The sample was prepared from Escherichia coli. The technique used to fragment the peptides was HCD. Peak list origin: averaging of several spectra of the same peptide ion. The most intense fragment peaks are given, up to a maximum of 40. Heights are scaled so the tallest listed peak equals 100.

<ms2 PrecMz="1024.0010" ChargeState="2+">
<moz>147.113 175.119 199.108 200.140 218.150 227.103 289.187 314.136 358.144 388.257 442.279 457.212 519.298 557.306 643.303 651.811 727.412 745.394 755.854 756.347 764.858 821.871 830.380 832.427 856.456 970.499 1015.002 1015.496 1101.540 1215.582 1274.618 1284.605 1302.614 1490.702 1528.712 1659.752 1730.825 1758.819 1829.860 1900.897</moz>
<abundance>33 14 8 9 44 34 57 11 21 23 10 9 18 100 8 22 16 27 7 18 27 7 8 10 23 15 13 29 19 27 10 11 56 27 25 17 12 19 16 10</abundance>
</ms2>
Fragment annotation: {"557.306": "b5", "289.187": "y3", "1302.614": "b12", "218.150": "y2", "227.103": "int PE", "147.113": "y1", "1015.496": "precursor-NH3^2", "1215.582": "b11", "1490.702": "y14", "745.394": "y7", "764.858": "b14^2", "1528.712": "b14", "388.257": "y4", "856.456": "b8", "651.811": "b12^2", "358.144": "int PEM", "1101.540": "b10", "1758.819": "b16", "756.347": "b14-NH3^2", "519.298": "y5", "1659.752": "b15", "1829.860": "b17", "727.412": "b7", "970.499": "b9", "1015.002": "precursor-H2O^2", "1730.825": "a16", "314.136": "int SPE", "1284.605": "b12-H2O", "1274.618": "a12", "442.279": "b4", "832.427": "y8", "1900.897": "b18", "457.212": "int PEMV", "200.140": "y2-H2O", "199.108": "int PE-CO", "830.380": "b15^2", "643.303": "b12-NH3^2", "755.854": "b14-H2O^2", "821.871": "b15-NH3^2"}
Candidate: RATIDGLENMNSPEMVAAK, probability 99%
Formula: C84H143N25O30S2; Explained intensity: 98%; Bonds covered: 13 of 18; From protein: Small ribosomal subunit protein uS5 (rpsE, P0A7W1); Organism: Escherichia coli; Residues the ladder does not order: R1-I4, G6-L7, P13-E14